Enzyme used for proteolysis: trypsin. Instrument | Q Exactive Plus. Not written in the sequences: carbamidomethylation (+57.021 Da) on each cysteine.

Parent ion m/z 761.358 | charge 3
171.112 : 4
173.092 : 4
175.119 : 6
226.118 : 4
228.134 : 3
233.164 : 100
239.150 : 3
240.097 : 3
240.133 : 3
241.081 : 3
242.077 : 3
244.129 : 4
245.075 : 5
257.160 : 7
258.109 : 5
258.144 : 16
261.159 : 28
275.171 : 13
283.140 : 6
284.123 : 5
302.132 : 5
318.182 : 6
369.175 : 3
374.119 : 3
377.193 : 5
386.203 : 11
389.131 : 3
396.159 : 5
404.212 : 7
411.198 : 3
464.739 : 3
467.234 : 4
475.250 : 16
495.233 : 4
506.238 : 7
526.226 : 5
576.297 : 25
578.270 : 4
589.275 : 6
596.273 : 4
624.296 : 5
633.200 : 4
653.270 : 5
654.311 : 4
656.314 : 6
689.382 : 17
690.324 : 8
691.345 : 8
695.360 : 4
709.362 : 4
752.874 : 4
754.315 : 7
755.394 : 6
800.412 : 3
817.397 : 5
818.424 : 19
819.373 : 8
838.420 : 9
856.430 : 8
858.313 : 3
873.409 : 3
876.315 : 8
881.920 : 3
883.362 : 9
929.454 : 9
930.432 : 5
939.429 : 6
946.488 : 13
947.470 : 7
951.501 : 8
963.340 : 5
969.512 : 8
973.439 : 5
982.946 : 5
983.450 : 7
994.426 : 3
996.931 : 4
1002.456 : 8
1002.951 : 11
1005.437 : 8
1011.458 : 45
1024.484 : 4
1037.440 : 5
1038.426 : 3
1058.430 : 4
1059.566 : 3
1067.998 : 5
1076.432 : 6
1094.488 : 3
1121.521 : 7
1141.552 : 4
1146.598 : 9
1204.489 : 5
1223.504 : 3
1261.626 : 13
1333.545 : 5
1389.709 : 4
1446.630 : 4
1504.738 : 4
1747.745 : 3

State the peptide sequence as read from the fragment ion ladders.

In neutral form, the 3+ precursor at m/z 761.358 has a mass of 2281.052 Da.

y ladder from the C-terminus, baseline water + proton = 19.018:
y2 275.171: +256.153 = possibly K + Q
y3 404.212: +129.041 = E
y4 475.250: +71.038 = A
y5 576.297: +101.047 = T
y6 689.382: +113.085 = L/I
y7 818.424: +129.042 = E
y8 946.488: +128.064 = Q
y9 1059.566: +113.078 = L/I
y10 1146.598: +87.032 = S
y11 1261.626: +115.028 = D
y12 1389.709: +128.083 = K
y13 1504.738: +115.029 = D
Delta (MH+ - last y): 777.32 = a gap, not read here

b series, N-terminal residue first, counted from a proton (1.007):
b2 261.159: +260.152 = possibly F + L/I
b3 318.182: +57.023 = G
b? 1223.504: +905.322 = a gap, not read here

Given the precursor mass, the b ion at 318.182 and the y ion at 1504.738 break bonds that are 460.15 apart: a gap, not read here

Partial sequence: [gap 260.152]G[gap 460.15]DKDSLQELTAE[gap 256.153]. Leu and Ile weigh the same, so both are written L.

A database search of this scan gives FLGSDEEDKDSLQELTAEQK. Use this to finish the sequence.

The gap of 260.152 is FL, calculated 260.152.
The gap of 460.15 is SDEE, calculated 460.144.
The gap of 256.153 is QK, calculated 256.154.
Its calculated mass is 2281.060 Da, and the precursor gives 2281.052.

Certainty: 99%
Peak assignments: 275.171 y2; 404.212 y3; 475.250 y4; 576.297 y5; 689.382 y6; 818.424 y7; 946.488 y8; 1059.566 y9; 1146.598 y10; 1261.626 y11; 1389.709 y12; 695.360 y12(2+); 1504.738 y13; 752.874 y13(2+); 817.397 y14(2+); 881.920 y15(2+); 939.429 y16(2+); 982.946 y17(2+); 1011.458 y18(2+); 1067.998 y19(2+); 261.159 b2; 318.182 b3; 1223.504 b11; 257.160 y2-H2O; 258.144 y2-NH3; 386.203 y3-H2O; 800.412 y7-H2O; 929.454 y8-NH3; 464.739 y8-H2O(2+); 873.409 y15-NH3(2+); 930.432 y16-H2O(2+); 1002.456 y18-H2O(2+); 1002.951 y18-NH3(2+); 1446.630 b13-H2O; 233.164 a2; 171.112 LG internal; 173.092 TA internal; 240.097 QE-H2O internal; 244.129 DK internal; 245.075 DE internal; 258.109 QE internal; 284.123 TAE-H2O internal; 302.132 TAE internal; 374.119 DEE internal; 389.131 GSDE internal; 983.450 y17(2+) iso1